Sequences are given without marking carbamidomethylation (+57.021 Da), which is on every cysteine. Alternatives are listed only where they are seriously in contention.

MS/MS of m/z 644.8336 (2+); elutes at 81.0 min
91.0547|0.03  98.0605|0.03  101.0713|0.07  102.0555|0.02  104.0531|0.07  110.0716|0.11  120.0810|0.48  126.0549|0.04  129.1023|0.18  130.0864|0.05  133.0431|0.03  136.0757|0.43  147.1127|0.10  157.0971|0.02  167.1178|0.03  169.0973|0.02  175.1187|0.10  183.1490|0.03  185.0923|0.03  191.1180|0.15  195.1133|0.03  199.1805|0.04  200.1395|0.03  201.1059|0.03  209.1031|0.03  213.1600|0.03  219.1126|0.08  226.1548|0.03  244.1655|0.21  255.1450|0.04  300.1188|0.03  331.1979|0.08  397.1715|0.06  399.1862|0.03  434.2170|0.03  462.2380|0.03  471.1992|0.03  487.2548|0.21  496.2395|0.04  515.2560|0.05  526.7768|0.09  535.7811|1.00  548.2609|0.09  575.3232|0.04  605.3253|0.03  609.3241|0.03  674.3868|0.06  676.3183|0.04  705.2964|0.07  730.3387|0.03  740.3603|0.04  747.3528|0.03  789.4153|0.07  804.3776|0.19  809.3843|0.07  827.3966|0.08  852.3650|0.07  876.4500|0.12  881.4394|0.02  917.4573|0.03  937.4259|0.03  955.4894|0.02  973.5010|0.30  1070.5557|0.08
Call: FAPPSDVLMSPK
Confidence: confident, 99%
Alternative assignments: nothing close
Mods: none
Elemental formula: C59H93N13O17S
Monoisotopic mass: 1287.6533 Da
Bond coverage: 10 of 11
Organism: Dicentrarchus labrax
Peak identities:
- y1 +K, 147.11
- y2 +P, 244.17
- y3 +S, 331.20
- y4 +M, 462.24
- y5 +L, 575.32
- y6 +V, 674.39
- y7 +D, 789.42
- y8 +S, 876.45
- y9 +P, 973.50
- y9++, 487.25
- y10 +P, 1070.56
- y10++, 535.78
- b2 +FA, 219.11
- y1-H2O, 129.10
- y1-NH3, 130.09
- y2-H2O, 226.15
- y9-H2O, 955.49
- y10-H2O++, 526.78
- a2, 191.12
- int PS-CO, 157.10
- int PP-CO, 167.12
- int AP, 169.10
- int PS, 185.09
- int PP, 195.11
- int VL, 213.16
- int PSD, 300.12
- int PPSD, 397.17
- int PSDV, 399.19
- int PPSDV, 496.24
- int PPSDVL, 609.32
- imm. M, 104.05
- imm. F, 120.08

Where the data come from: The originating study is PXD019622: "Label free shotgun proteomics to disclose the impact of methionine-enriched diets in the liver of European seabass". The biological material was derived from Dicentrarchus labrax. Experimental condition: material: liver; time: 85 days of feeding. Proteolytic enzyme: trypsin. The spectra were recorded on Q Exactive.